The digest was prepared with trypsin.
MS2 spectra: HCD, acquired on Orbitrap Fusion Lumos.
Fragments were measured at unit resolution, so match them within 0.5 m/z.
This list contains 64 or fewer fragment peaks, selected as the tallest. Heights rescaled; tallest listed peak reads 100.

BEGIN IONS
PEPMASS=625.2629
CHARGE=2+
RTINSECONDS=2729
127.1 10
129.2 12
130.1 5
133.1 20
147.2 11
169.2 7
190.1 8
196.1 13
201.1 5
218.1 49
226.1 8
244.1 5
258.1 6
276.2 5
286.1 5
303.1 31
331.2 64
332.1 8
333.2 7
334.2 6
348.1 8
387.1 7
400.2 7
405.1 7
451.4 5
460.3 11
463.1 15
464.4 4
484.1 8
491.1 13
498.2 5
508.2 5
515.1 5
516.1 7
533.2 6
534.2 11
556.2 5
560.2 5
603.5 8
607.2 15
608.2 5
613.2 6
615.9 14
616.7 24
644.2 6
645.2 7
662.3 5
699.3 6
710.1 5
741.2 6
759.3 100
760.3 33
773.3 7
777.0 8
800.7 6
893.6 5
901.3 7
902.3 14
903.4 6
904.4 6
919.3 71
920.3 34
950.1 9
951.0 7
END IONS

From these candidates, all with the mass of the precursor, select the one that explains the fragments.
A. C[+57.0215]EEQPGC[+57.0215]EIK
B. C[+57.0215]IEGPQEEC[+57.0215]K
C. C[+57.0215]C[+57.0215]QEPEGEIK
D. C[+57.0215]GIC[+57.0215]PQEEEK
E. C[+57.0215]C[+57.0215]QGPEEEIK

Answer: D
Matched b and y ions by option: 2 for A, 2 for B, 1 for C, 11 for D and 2 for E.

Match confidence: high, 99%
Fragment matches: 133.1 [a1], 147.2 [y1], 190.1 [a2], 218.1 [b2], 258.1 [y2-H2O], 276.2 [y2], 303.1 [a3], 331.2 [b3], 387.1 [y3-H2O], 405.1 [y3], 460.3 [y7 2+], 463.1 [a4], 491.1 [b4], 534.2 [y4], 560.2 [a5], 644.2 [y5-H2O], 645.2 [y5-NH3], 662.3 [y5], 699.3 [b6-NH3], 741.2 [y6-H2O], 759.3 [y6], 760.3 [y6 13C], 901.3 [y7-H2O], 902.3 [y7-NH3], 903.4 [y7-NH3 13C], 919.3 [y7], 920.3 [y7 13C]